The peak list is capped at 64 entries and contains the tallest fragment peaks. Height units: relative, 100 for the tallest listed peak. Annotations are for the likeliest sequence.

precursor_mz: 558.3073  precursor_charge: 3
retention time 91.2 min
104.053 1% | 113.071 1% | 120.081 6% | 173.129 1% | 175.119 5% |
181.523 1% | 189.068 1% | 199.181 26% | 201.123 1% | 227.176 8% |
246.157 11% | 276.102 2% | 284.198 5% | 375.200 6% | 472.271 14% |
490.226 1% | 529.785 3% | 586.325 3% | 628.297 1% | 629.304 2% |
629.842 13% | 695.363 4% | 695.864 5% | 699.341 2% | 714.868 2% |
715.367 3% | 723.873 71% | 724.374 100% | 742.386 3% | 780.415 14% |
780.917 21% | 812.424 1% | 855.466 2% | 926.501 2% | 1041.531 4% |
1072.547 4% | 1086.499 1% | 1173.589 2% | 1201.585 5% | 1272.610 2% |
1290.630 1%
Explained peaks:
| m/z | ion |
|---|---|
| 175.119 | y1 +R |
| 246.157 | y2 +A |
| 375.200 | y3 +E |
| 490.226 | y4 +D |
| 472.271 | y8 2+ |
| 529.785 | y9 2+ +D |
| 586.325 | y10 2+ +L |
| 629.842 | y11 2+ +S |
| 695.363 | y12 2+ +M |
| 723.873 | y13 2+ +G |
| 780.415 | y14 2+ +L |
| 227.176 | b2 +LL |
| 284.198 | b3 +G |
| 629.304 | y5-NH3 |
| 742.386 | y6-NH3 |
| 855.466 | y7-NH3 |
| 926.501 | y8-NH3 |
| 1041.531 | y9-NH3 |
| 714.868 | y13-H2O 2+ |
| 715.367 | y13-NH3 2+ |
| 199.181 | a2 |
| 173.129 | int(SL-CO) |
| 189.068 | int(GM) |
| 201.123 | int(SL) |
| 276.102 | int(GMS) |
| 104.053 | imm M |
| 695.864 | y12 2+ 13C |
| 724.374 | y13 2+ 13C |
| 780.917 | y14 2+ 13C |
Interpretation: LLGMSLDALIRDEAR
Probability correct: 99%
Modifications: none
Formula: C71H125N21O23S
Calculated mass: 1671.8978 Da
Error: +1.4 ppm
Matched intensity: 93%
Bonds covered: 11 of 14
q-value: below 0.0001
Protein: C3H1-type domain-containing protein (TGME49_306400, S8G6X4)
Location: 83-97
Protein's organism: Toxoplasma gondii
Stretches of unproven order: A8-R11

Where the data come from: The sample comes from Toxoplasma gondii ME49. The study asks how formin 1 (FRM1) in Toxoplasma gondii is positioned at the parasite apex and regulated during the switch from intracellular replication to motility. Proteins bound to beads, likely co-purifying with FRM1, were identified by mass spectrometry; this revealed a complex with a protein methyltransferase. Sample details: strain: ME49; extract: in-gel tryptic digest. The proteins underwent trypsin digestion. Measurements were performed with Orbitrap Eclipse as the instrument.